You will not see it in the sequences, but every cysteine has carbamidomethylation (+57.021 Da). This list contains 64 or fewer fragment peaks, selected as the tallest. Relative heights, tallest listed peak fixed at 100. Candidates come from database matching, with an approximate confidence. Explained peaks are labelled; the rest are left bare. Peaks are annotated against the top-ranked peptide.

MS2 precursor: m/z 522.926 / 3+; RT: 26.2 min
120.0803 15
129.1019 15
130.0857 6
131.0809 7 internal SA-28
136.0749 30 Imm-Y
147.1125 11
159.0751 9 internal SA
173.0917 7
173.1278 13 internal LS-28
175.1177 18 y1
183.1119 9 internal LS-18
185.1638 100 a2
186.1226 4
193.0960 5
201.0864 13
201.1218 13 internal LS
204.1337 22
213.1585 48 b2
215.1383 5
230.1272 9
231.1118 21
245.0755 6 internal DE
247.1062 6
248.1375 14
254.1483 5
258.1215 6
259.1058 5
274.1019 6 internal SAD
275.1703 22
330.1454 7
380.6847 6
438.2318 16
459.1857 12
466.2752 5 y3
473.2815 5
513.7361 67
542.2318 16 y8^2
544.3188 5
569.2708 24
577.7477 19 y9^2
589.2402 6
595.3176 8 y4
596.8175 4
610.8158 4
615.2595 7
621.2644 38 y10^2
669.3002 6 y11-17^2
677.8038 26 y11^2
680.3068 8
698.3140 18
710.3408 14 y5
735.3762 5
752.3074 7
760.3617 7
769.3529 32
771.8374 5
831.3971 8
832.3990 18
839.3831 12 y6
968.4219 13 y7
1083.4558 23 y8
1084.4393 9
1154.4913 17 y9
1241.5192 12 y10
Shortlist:
  LVLSADEEDEYKR 99%
Modified residues: none
Calculated monoisotopic mass: 1565.7573 Da
Matched intensity: 50%
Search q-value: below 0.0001
Protein: Helicase SKI2W (skih-2, Q19103)
Protein positions: 268-280
Protein's organism: Caenorhabditis elegans
Order taken from the database: L1-V2, Y11-K12

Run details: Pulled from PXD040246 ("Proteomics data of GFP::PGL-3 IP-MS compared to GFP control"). Sample from Caenorhabditis elegans. Experimental condition: material: embryos; treatment: heat stress (26 °C); extract: GFP-Trap immunoprecipitation. The enzyme used for digestion was trypsin. Measured on Orbitrap Exploris 480 (HCD).